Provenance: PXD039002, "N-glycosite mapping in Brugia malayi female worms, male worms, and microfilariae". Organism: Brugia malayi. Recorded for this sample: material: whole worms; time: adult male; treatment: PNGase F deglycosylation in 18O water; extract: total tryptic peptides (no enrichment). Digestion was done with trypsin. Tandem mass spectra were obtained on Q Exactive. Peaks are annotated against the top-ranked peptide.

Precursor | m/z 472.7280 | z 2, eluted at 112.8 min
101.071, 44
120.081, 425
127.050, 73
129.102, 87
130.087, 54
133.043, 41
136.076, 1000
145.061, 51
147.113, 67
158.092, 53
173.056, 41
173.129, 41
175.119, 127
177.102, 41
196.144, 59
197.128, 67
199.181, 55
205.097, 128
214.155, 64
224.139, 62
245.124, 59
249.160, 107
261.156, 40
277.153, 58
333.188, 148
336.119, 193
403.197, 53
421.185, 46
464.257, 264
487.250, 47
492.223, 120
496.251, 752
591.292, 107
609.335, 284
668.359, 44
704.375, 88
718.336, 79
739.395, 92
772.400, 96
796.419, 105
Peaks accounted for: 136.076 = immonium Y, 145.061 = a2, 158.092 = y1-NH3, 173.056 = b2, 175.119 = y1, 245.124 = y2-NH3, 249.160 = internal-YL-CO, 277.153 = internal-YL, 333.188 = y3, 336.119 = b3, 496.251 = y4, 609.335 = y5, 772.400 = y6
Candidate sequences:
1. GDYLYASR (0.99)
Elemental formula: C42H61N11O14
Calculated monoisotopic mass: 943.4399 Da
Backbone bonds with an ion: 5 of 7
Protein match: Bm2291 (Bm2291, A0A0H5SDM0)
Position in protein: 222-229
Precursor neutral mass: 943.441 Da
Residues the ladder does not order: G1-D2, A6-S7
Further peaks fit a co-eluting peptide: QLIVAC[+57.0215]NK, charge 2, m/z 473.26; its peaks: 147.113 = y1, 261.156 = y2, 421.185 = y3, 492.223 = y4, 591.292 = y5, 704.375 = y6